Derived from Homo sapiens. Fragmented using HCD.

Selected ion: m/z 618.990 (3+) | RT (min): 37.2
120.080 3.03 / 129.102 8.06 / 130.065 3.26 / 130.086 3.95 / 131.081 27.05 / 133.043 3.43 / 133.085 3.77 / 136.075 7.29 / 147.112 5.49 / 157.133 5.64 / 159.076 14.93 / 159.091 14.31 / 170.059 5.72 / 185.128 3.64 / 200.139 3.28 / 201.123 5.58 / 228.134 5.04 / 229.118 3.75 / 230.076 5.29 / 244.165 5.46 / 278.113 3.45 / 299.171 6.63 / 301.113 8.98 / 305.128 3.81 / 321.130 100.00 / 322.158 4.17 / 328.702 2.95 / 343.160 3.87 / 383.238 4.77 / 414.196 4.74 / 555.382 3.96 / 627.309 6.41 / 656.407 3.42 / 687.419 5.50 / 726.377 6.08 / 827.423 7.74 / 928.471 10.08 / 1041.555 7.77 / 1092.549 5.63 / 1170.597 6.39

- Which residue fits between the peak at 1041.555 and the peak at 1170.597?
  With a residue mass of 129.043, glutamate (E) matches the gap of 129.042.

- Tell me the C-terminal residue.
  It is lysine (K).

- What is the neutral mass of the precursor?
  1853.948 Da. Working: subtract the proton mass 1.00728 from the m/z, then multiply by 3.

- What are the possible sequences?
  #1 SALDNALELTTVEDHVK (good, 90%)

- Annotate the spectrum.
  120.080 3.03 [unknown] / 129.102 8.06 [y1-H2O] / 130.065 3.26 [unknown] / 130.086 3.95 [y1-NH3] / 131.081 27.05 [a2] / 133.043 3.43 [unknown] / 133.085 3.77 [unknown] / 136.075 7.29 [unknown] / 147.112 5.49 [y1] / 157.133 5.64 [unknown] / 159.076 14.93 [b2] / 159.091 14.31 [unknown] / 170.059 5.72 [unknown] / 185.128 3.64 [unknown] / 200.139 3.28 [unknown] / 201.123 5.58 [unknown] / 228.134 5.04 [unknown] / 229.118 3.75 [unknown] / 230.076 5.29 [unknown] / 244.165 5.46 [a3] / 278.113 3.45 [unknown] / 299.171 6.63 [int(NAL)] / 301.113 8.98 [int(DNA)] / 305.128 3.81 [unknown] / 321.130 100.00 [unknown] / 322.158 4.17 [unknown] / 328.702 2.95 [unknown] / 343.160 3.87 [int(LDN)] / 383.238 4.77 [y3] / 414.196 4.74 [int(ALDN)] / 555.382 3.96 [unknown] / 627.309 6.41 [y5] / 656.407 3.42 [unknown] / 687.419 5.50 [unknown] / 726.377 6.08 [y6] / 827.423 7.74 [y7] / 928.471 10.08 [y8] / 1041.555 7.77 [y9] / 1092.549 5.63 [unknown] / 1170.597 6.39 [y10]

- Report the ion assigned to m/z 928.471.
  m/z 928.471: y8, the last 8 residues (TTVEDHVK), charge 1+.

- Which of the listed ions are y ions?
  y1, y3, y5, y6, y7, y8, y9 and y10.

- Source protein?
  Solute carrier family 12 member 1 (SLC12A1, Q13621), residues 662 to 678.